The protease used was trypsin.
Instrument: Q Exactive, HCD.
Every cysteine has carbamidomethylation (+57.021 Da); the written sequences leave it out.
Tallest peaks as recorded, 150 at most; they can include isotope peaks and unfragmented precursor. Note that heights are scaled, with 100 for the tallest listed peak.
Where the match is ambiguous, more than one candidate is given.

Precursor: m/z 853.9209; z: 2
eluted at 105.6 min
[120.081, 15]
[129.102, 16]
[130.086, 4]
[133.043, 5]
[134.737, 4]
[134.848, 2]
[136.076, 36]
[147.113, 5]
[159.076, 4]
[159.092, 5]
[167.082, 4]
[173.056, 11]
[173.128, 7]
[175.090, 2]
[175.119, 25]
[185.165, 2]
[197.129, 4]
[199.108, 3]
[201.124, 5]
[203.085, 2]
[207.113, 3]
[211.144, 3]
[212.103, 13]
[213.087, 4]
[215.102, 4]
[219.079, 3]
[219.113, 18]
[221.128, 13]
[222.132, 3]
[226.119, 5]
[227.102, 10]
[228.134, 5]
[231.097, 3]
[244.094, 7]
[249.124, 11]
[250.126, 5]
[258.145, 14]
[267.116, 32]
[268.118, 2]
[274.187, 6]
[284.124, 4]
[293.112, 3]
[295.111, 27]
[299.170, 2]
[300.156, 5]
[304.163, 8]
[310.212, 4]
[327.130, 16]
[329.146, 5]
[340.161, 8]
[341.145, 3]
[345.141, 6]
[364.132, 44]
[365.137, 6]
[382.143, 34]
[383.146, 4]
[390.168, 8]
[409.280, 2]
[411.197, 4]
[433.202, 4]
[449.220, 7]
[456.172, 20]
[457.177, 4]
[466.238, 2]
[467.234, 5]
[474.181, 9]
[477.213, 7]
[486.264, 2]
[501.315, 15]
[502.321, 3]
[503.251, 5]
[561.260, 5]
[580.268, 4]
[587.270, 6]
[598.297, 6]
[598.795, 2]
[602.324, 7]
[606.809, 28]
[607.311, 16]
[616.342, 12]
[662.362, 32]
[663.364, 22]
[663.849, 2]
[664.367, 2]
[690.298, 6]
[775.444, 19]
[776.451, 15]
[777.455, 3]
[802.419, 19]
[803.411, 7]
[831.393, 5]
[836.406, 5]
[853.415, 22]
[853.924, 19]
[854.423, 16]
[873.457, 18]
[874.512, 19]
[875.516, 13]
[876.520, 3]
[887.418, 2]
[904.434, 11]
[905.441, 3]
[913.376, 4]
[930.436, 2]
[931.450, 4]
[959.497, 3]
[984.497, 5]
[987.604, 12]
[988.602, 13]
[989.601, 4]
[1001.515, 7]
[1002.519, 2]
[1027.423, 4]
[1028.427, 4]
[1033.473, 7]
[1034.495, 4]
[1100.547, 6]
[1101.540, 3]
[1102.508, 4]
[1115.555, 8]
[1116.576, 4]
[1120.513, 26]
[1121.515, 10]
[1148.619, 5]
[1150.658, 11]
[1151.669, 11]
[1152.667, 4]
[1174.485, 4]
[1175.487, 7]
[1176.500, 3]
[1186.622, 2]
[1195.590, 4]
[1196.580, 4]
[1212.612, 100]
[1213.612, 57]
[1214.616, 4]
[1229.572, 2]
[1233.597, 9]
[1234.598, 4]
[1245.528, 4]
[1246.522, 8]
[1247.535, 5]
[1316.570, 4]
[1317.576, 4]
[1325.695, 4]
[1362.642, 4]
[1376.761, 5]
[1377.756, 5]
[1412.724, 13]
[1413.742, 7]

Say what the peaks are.
136.076 -> Imm-Y, 159.092 -> Imm-W, 173.128 -> SL-28 internal, 175.119 -> y1, 201.124 -> SL internal, 211.144 -> LP internal, 212.103 -> PN internal, 219.079 -> MS internal, 228.134 -> NI internal, 267.116 -> a2, 268.118 -> a2 M+1, 274.187 -> y2, 295.111 -> b2, 340.161 -> PNQ internal, 364.132 -> b3-18, 365.137 -> b3-18 M+1, 382.143 -> b3, 383.146 -> b3 M+1, 411.197 -> PNQA internal, 477.213 -> b4-18, 501.315 -> y4, 502.321 -> y4 M+1, 598.297 -> y10-17^2, 598.795 -> y10-17^2 M+1, 606.809 -> y10^2, 607.311 -> y10^2 M+1, 616.342 -> y5, 802.419 -> y6, 853.924 -> precursor^2, 854.423 -> precursor^2 M+1, 873.457 -> y7, 984.497 -> y8-17, 1001.515 -> y8, 1002.519 -> y8 M+1, 1115.555 -> y9, 1195.590 -> y10-17, 1212.612 -> y10, 1213.612 -> y10 M+1, 1214.616 -> y10 M+2, 1325.695 -> y11, 1412.724 -> y12

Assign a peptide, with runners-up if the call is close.
YMSLPNQAWDNIVR
Estimated probability: 0.99

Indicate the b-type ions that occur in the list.
b2 and b3.

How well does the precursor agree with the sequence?
Since the calculated m/z is 853.9196, the error works out to +1.5 ppm.

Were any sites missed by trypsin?
Missed cleavages: none.

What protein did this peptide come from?
Exportin-1 (NEMVEDRAFT_v1g182854, A7RWU3), residues 660 to 673; it is shared, with other genes numbering 1.